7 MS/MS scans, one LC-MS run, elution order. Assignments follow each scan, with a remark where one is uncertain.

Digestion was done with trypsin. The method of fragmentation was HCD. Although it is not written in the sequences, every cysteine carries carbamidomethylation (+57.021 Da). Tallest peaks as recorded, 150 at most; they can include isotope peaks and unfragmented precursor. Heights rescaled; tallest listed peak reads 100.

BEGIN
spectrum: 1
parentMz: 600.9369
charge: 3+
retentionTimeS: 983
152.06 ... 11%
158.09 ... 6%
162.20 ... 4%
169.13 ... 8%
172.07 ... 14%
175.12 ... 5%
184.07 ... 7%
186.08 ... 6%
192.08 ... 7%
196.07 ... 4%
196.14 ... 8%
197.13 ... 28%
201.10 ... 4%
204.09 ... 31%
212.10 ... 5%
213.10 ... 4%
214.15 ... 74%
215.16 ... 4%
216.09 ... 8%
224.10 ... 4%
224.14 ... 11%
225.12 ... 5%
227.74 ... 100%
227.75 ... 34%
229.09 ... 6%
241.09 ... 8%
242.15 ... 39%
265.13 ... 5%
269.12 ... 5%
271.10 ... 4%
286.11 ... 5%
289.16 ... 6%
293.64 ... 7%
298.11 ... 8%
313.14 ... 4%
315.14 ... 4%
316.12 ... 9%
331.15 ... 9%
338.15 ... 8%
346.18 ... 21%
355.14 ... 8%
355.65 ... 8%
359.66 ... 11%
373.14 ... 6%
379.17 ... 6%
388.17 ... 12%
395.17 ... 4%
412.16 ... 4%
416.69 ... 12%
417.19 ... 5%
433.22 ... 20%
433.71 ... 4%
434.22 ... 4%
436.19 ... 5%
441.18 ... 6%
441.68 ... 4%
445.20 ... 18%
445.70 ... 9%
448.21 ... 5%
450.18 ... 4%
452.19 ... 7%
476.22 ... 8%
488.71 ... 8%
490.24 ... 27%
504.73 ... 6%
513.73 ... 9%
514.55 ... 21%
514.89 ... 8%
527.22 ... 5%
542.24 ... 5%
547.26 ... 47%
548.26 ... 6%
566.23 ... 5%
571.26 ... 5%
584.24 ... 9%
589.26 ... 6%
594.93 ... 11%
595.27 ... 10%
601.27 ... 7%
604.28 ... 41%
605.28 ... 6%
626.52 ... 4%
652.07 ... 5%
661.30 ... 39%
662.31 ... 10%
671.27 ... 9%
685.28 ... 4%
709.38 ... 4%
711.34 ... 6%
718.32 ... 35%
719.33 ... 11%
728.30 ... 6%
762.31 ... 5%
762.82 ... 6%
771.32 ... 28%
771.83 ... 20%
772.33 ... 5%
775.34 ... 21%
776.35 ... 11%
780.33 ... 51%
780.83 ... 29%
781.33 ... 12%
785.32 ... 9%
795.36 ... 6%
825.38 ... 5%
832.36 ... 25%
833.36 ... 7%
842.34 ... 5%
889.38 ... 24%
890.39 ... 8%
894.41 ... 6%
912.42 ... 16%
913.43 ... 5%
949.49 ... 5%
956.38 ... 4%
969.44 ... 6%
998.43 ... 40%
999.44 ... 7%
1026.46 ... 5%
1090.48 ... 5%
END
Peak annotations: 175.12 (y1 +R); 289.16 (y3 +GG); 346.18 (y4 +G); 433.22 (y5 +S); 490.24 (y6 +G); 547.26 (y7 +G); 604.28 (y8 +G); 661.30 (y9 +G); 331.15 (y9++); 718.32 (y10 +G); 359.66 (y10++); 775.34 (y11 +G); 388.17 (y11++); 832.36 (y12 +G); 416.69 (y12++); 889.38 (y13 +G); 445.20 (y13++); 488.71 (y14++ +S); 780.33 (y23++); 242.15 (b2 +QI); 711.34 (b9); 825.38 (b11 +GG); 912.42 (b12 +S); 969.44 (b13 +G); 1026.46 (b14 +G); 158.09 (y1-NH3); 265.13 (y7-H2O++); 293.64 (y8-H2O++); 379.17 (y11-H2O++); 436.19 (y13-H2O++); 771.32 (y23-H2O++); 224.14 (b2-H2O); 225.12 (b2-NH3); 894.41 (b12-H2O); 214.15 (a2); 594.93 (precursor-H2O+++); 172.07 (internal-GGG); 212.10 (internal-PGG); 229.09 (internal-GGGG); 269.12 (internal-PGGG); 215.16 (a2 iso1); 417.19 (y12++ iso1); 434.22 (y5 iso1); 445.70 (y13++ iso1); 548.26 (y7 iso1); 595.27 (precursor-H2O+++ iso1); 605.28 (y8 iso1); 662.31 (y9 iso1); 719.33 (y10 iso1); 771.83 (y23-H2O++ iso1); 772.33 (y23-H2O++ iso2); 776.35 (y11 iso1); 780.83 (y23++ iso1); 781.33 (y23++ iso2); 833.36 (y12 iso1); 890.39 (y13 iso1); 913.43 (b12 iso1)
Candidates, best first: {"QIPGGGSGGGGSGGGGGGGGSGGGR": 0.95}
Bond coverage: 15 of 24 | Measured neutral mass: 1799.789 Da

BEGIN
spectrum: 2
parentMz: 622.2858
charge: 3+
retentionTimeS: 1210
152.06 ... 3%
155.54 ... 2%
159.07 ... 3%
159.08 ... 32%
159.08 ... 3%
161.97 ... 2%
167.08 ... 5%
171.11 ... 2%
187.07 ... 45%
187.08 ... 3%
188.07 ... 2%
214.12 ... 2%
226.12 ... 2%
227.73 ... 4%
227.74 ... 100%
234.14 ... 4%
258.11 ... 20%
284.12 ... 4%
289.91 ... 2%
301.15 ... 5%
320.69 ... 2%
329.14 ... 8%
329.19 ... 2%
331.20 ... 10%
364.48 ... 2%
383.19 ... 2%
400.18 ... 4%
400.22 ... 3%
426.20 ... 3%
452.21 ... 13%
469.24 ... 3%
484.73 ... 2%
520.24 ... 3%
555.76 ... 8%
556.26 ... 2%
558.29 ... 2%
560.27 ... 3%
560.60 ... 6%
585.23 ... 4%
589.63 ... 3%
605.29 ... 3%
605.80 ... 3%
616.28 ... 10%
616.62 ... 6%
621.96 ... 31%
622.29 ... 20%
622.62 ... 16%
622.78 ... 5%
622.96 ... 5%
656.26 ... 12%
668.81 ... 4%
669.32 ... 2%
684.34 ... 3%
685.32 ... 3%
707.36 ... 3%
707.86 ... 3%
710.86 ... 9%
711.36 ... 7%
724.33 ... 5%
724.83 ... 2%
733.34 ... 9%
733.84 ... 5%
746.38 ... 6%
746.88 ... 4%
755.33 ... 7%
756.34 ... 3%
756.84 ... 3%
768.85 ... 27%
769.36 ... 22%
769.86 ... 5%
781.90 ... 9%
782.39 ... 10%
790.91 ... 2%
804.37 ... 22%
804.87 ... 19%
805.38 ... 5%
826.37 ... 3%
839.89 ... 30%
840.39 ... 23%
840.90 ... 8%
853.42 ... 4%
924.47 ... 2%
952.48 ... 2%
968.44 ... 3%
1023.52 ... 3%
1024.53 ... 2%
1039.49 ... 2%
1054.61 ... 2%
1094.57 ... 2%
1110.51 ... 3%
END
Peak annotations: 968.44 (y8); 484.73 (y8++); 1039.49 (y9 +A); 520.24 (y9++); 1110.51 (y10 +A); 555.76 (y10++); 605.29 (y11++ +V); 656.26 (b6); 755.33 (b7 +V); 826.37 (b8 +A); 616.28 (precursor-H2O+++); 556.26 (y10++ iso1); 605.80 (y11++ iso1); 616.62 (precursor-H2O+++ iso1)
Candidates, best first: {"NDDVDPVAASAEYELEK": 0.85, "anything else": 0.15}
Bond coverage: 4 of 16 | Measured neutral mass: 1863.836 Da

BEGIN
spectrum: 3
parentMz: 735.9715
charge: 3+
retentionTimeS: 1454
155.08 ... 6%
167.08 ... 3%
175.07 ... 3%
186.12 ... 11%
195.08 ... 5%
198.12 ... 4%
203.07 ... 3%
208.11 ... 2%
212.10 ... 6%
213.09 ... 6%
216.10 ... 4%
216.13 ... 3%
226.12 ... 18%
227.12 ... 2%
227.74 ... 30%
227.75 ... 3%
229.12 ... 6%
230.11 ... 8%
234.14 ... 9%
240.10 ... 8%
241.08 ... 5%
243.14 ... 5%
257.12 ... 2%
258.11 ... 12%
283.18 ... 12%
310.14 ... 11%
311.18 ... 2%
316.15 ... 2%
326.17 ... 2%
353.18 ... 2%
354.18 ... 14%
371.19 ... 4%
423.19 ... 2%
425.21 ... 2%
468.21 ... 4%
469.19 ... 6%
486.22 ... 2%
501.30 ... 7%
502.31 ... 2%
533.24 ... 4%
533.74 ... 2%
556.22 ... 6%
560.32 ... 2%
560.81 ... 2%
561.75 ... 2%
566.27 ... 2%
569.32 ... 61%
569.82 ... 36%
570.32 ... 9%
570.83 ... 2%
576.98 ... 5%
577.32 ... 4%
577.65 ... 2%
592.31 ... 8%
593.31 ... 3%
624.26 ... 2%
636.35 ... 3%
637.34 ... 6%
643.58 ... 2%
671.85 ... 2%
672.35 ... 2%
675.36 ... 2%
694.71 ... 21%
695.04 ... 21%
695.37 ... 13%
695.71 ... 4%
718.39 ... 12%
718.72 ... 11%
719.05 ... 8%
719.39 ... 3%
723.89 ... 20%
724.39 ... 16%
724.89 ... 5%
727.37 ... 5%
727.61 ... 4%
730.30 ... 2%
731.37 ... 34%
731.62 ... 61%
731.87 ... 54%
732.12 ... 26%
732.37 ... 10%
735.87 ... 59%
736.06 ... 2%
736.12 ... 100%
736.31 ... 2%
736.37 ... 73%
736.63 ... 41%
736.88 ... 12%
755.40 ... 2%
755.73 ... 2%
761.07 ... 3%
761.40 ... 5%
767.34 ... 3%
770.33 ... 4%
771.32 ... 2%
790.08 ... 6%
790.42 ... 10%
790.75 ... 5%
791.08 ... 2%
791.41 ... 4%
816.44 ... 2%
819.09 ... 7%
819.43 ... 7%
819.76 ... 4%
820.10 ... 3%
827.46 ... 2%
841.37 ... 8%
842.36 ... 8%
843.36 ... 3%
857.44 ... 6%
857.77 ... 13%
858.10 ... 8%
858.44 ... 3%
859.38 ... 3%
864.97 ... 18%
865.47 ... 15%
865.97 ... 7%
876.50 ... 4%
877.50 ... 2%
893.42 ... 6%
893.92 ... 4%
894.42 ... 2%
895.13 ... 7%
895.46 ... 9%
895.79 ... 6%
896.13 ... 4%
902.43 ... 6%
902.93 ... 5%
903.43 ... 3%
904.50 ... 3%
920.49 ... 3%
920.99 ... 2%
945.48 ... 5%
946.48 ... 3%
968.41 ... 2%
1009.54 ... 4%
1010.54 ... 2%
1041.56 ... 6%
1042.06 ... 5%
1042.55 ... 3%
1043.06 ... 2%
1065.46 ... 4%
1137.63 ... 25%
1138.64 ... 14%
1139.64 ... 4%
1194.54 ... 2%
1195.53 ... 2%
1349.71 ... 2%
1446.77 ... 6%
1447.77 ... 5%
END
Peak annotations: 566.27 (y6); 767.34 (y9 +GGS); 968.41 (y12 +GGS); 1065.46 (y13 +P); 533.24 (y13++); 561.75 (y14++ +G); 533.74 (y13++ iso1)
Candidates, best first: {"NM(ox)GGPYGGGNYGPGGSGGSGGYGGR": 0.60, "anything else": 0.40}
Measured neutral mass: 2204.893 Da
Another precursor seems to contribute: QELDSSQAPQQPGKPPDPGRPTQPGLSK/4 at m/z 735.88, with 234.14 (y2); 258.11 (b2); 371.19 (b3); 486.22 (b4); 501.30 (y5); 827.46 (y8); 859.38 (b8); 1137.63 (y11); 1349.71 (y13); 1446.77 (y14)

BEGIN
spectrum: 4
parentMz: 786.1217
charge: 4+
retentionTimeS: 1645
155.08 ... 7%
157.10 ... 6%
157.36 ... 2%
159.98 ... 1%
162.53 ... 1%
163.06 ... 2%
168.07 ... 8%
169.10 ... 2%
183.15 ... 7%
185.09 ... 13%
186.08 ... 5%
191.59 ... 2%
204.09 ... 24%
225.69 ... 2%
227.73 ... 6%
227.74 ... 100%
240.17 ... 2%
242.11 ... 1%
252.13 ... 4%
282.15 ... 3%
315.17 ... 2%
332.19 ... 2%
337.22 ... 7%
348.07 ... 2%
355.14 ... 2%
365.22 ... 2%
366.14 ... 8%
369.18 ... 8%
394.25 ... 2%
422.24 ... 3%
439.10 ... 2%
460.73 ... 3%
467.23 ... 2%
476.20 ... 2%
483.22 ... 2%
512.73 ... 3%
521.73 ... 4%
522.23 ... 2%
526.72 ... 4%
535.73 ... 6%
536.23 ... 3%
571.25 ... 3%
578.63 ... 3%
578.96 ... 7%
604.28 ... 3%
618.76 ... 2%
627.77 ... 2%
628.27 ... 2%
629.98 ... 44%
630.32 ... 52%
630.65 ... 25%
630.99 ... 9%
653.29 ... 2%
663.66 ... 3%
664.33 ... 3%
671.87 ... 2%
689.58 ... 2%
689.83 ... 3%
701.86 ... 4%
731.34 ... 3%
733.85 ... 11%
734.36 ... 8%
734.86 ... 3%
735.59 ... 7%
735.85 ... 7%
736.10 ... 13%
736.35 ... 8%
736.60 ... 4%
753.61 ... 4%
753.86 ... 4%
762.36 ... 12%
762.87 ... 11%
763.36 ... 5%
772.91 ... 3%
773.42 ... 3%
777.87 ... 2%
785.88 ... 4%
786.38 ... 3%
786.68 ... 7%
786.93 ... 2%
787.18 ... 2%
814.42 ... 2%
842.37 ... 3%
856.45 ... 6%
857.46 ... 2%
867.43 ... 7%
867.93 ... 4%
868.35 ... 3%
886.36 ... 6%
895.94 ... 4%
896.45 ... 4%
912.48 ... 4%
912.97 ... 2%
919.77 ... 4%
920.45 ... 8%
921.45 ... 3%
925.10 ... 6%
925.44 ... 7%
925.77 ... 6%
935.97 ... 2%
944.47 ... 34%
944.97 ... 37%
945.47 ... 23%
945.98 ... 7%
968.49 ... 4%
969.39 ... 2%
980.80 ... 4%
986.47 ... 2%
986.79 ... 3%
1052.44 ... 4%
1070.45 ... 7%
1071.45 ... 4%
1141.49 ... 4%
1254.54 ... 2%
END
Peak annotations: 332.19 (y3 +QGK); 653.29 (y6 +SSM(ox)); 920.45 (y9 +PAV); 460.73 (y9++); 733.85 (y15++); 762.36 (y16++ +G); 867.43 (y18++ +PI); 578.63 (y18+++); 895.94 (y19++ +G); 944.47 (y20++ +P); 629.98 (y20+++); 663.66 (y21+++ +T); 925.10 (y33+++); 986.47 (y35+++ +PS); 185.09 (b2 +(ac)-AA); 282.15 (b3 +P); 369.18 (b4 +S); 1254.54 (b17); 315.17 (y3-NH3); 856.45 (y9-CH4SO); 701.86 (y15-CH4SO++); 753.86 (y16-NH3++); 912.48 (y20-CH4SO++); 935.97 (y20-NH3++); 157.10 (a2); 242.11 (internal-PSG); 252.13 (internal-PGP); 365.22 (internal-PGPI); 422.24 (internal-PGPIG); 483.22 (internal-PSPSGG); 578.96 (y18+++ iso1); 630.32 (y20+++ iso1); 630.65 (y20+++ iso2); 630.99 (y20+++ iso3); 734.36 (y15++ iso1); 734.86 (y15++ iso2); 762.87 (y16++ iso1); 763.36 (y16++ iso2); 857.46 (y9-CH4SO iso1); 867.93 (y18++ iso1); 896.45 (y19++ iso1); 912.97 (y20-CH4SO++ iso1); 921.45 (y9 iso1); 925.44 (y33+++ iso1); 925.77 (y33+++ iso2); 944.97 (y20++ iso1); 945.47 (y20++ iso2); 945.98 (y20++ iso3)
Candidates, best first: {"(ac)-AAPSPSGGGGSGGGGGTPGPIGPPASGHPAVSSM(ox)QGK": 0.90}
Bond coverage: 12 of 36 | Measured neutral mass: 3140.458 Da

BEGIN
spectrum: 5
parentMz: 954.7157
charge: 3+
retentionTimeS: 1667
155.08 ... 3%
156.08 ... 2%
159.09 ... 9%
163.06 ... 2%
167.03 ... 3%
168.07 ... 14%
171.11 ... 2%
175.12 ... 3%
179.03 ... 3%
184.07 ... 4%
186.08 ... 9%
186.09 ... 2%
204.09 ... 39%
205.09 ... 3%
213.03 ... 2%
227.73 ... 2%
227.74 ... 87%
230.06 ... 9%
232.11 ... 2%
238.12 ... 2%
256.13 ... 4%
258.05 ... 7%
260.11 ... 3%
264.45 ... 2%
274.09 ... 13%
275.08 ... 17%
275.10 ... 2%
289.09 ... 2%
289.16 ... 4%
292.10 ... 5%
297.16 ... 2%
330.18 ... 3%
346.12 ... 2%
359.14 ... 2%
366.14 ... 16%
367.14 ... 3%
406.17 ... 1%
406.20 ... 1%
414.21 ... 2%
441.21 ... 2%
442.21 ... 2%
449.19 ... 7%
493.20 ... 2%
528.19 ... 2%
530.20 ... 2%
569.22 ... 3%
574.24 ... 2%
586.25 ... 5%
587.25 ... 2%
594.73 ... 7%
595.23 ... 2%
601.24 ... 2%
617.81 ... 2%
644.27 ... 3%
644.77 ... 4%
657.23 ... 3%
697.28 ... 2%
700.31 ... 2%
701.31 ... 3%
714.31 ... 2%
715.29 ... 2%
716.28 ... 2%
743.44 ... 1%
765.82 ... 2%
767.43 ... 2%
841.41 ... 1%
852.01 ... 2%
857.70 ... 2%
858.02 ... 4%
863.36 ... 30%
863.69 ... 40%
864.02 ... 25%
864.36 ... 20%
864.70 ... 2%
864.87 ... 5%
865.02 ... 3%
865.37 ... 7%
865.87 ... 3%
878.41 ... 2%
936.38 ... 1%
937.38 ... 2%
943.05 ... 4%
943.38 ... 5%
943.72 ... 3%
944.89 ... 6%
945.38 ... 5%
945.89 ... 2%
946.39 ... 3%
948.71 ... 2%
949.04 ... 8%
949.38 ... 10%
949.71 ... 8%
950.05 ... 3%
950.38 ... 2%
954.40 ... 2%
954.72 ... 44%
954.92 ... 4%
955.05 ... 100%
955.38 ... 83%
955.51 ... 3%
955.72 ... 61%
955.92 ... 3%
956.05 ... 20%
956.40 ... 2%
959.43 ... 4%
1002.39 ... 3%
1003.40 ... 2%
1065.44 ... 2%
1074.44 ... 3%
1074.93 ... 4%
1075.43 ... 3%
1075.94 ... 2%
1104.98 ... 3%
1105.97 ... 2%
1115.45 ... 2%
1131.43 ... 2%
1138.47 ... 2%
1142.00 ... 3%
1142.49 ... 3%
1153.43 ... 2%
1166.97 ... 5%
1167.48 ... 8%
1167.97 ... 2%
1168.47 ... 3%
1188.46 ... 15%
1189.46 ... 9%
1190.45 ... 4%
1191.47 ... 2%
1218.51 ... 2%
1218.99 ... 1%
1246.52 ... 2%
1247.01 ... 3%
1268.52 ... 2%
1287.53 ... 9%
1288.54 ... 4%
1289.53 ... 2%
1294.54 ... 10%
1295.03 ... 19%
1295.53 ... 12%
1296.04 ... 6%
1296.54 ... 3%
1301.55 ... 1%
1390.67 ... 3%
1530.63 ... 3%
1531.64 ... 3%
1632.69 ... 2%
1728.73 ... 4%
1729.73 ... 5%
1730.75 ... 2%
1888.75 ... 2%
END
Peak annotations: 175.12 (y1 +R); 289.16 (y3 +GG); 449.19 (y4 +C); 586.25 (y5 +H); 714.31 (y6 +Q); 1002.39 (y8 +QC); 1131.43 (y9 +E); 1188.46 (y10 +G); 594.73 (y10++); 1287.53 (y11 +V); 644.27 (y11++); 1530.63 (y13 +GW); 765.82 (y13++); 1728.73 (y15 +PT); 1888.75 (y16 +C); 944.89 (y16++); 1074.44 (y18++ +CV); 1138.47 (y19++ +Q); 1166.97 (y20++ +G); 1294.54 (y23++ +PGT); 863.36 (y23+++); 275.08 (b2 +CN); 530.20 (b5 +PGT); 715.29 (b7 +GQ); 493.20 (y8-NH3++); 936.38 (y16-NH3++); 1065.44 (y18-H2O++); 258.05 (b2-NH3); 569.22 (b6-H2O); 697.28 (b7-H2O); 948.71 (precursor-H2O+++); 949.04 (precursor-NH3+++); 954.72 (precursor+++); 238.12 (internal-PGT-H2O); 256.13 (internal-PGT); 346.12 (internal-GQC); 359.14 (internal-CPT); 441.21 (internal-PGTGQ); 442.21 (internal-PTGW); 601.24 (internal-PGTGQC); 159.09 (imm W); 587.25 (y5 iso1); 595.23 (y10++ iso1); 644.77 (y11++ iso1); 863.69 (y23+++ iso1); 864.02 (y23+++ iso2); 864.36 (y23+++ iso3); 945.38 (y16++ iso1); 945.89 (y16++ iso2); 946.39 (y16++ iso3); 949.38 (precursor-NH3+++ iso1); 949.71 (precursor-NH3+++ iso2); 950.05 (precursor-NH3+++ iso3); 955.05 (precursor+++ iso1); 955.38 (precursor+++ iso2); 955.72 (precursor+++ iso3); 1003.40 (y8 iso1); 1074.93 (y18++ iso1); 1075.43 (y18++ iso2); 1075.94 (y18++ iso3); 1167.48 (y20++ iso1); 1189.46 (y10 iso1); 1295.03 (y23++ iso1); 1295.53 (y23++ iso2); 1296.04 (y23++ iso3); 1531.64 (y13 iso1); 1729.73 (y15 iso1); 1730.75 (y15 iso2)
Candidates, best first: {"CNPGTGQCVCPTGWVGEQCQHCGGR": 0.99}
Bond coverage: 16 of 24 | Measured neutral mass: 2861.125 Da

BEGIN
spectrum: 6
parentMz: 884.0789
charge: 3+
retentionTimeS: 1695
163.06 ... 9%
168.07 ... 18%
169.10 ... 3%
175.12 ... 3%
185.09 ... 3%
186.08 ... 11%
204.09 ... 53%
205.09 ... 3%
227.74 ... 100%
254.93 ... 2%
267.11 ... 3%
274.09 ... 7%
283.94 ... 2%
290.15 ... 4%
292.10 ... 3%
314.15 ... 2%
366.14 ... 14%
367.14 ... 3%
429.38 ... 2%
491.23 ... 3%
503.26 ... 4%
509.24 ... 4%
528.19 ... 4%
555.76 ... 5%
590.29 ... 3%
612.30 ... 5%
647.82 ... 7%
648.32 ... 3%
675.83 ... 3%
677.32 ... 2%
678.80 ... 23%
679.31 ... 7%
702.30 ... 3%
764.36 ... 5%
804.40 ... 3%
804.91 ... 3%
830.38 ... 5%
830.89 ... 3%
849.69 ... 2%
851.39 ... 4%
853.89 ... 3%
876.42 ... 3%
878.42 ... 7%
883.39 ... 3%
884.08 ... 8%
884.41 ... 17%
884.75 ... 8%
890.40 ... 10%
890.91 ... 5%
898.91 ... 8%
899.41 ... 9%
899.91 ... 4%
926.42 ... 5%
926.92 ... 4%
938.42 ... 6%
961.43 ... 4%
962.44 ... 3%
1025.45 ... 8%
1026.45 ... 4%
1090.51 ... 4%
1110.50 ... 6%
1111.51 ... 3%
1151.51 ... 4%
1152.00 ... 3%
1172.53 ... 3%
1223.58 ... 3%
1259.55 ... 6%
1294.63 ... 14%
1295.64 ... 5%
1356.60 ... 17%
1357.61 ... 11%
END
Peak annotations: 175.12 (y1 +R); 503.26 (y5); 590.29 (y6 +S); 677.32 (y7 +S); 764.36 (y8 +S); 851.39 (y9 +S); 938.42 (y10 +S); 1025.45 (y11 +S); 1172.53 (y12 +F); 1259.55 (y13 +S); 1356.60 (y14 +P); 678.80 (y14++); 878.42 (y18++); 509.24 (b4); 1110.50 (b10); 555.76 (b10++); 1223.58 (b11 +L); 612.30 (b11++); 1294.63 (b12 +A); 647.82 (b12++); 491.23 (b4-H2O); 804.40 (b15-H2O++); 884.08 (precursor+++); 648.32 (b12++ iso1); 679.31 (y14++ iso1); 884.41 (precursor+++ iso1); 884.75 (precursor+++ iso2); 1026.45 (y11 iso1); 1111.51 (b10 iso1); 1295.64 (b12 iso1); 1357.61 (y14 iso1)
Candidates, best first: {"EELHPTTSSQLAPSFSSSSSSSSGPR": 0.99}
Bond coverage: 15 of 25 | Measured neutral mass: 2649.215 Da

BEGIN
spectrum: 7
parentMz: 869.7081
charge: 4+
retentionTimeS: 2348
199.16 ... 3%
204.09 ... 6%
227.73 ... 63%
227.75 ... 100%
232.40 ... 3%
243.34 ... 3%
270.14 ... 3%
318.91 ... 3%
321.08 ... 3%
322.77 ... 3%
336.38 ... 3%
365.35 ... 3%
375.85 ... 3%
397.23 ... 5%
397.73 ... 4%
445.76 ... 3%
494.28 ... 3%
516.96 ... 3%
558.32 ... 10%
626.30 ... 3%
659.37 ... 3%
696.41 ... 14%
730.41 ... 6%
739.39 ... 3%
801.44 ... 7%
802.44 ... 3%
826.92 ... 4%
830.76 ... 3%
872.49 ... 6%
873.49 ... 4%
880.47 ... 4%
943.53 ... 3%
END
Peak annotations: 558.32 (y6); 659.37 (y7 +T); 730.41 (y8 +A); 801.44 (y9 +A); 872.49 (y10 +A); 943.53 (y11 +A); 802.44 (y9 iso1); 873.49 (y10 iso1)
Candidates, best first: {"(ac)-SQPPPPPPLPPPPPPPEAPQTSSSLAAAATPGGLSK": 0.60, "anything else": 0.40}
Measured neutral mass: 3474.803 Da